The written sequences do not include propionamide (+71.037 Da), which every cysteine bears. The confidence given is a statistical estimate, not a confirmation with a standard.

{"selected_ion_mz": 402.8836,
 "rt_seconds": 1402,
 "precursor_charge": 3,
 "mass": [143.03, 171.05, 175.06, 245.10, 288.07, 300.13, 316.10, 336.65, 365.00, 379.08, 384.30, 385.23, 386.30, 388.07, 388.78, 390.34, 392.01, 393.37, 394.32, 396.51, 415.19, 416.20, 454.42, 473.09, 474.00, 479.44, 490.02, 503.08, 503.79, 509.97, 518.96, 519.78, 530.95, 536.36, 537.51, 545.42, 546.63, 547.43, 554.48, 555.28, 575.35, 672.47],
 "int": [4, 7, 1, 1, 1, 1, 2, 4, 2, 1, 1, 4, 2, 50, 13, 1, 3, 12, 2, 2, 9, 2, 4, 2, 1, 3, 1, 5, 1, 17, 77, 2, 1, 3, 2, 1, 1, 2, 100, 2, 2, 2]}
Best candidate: VAEDQKFLEK
P(correct): 99%
Mods: none
Chemical formula: C54H87N13O18
Calculated mass: 1205.6292 Da
Explained intensity: 63%
Observed mass: 1205.629 Da
Fragment ions: 554.48 (y9^2), 518.96 (y8^2), 509.97 (y8-H2O^2), 415.19 (b4), 171.05 (b2), 454.42 (y7^2), 143.03 (a2), 536.36 (y4), 416.20 (b4+i)

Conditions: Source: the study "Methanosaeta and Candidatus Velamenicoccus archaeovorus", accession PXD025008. The sample: run type: fraction series; organism: Methanosaeta and Candidatus Velamenicoccus archaeovorus (enrichment culture); material: cells; medium: methanogenic medium with limonene as carbon source; fraction: gel slice 10. Proteolytic enzyme: trypsin. Instrument: LTQ Orbitrap Velos; fragmentation: CID. Fragment tolerance: 0.5 m/z.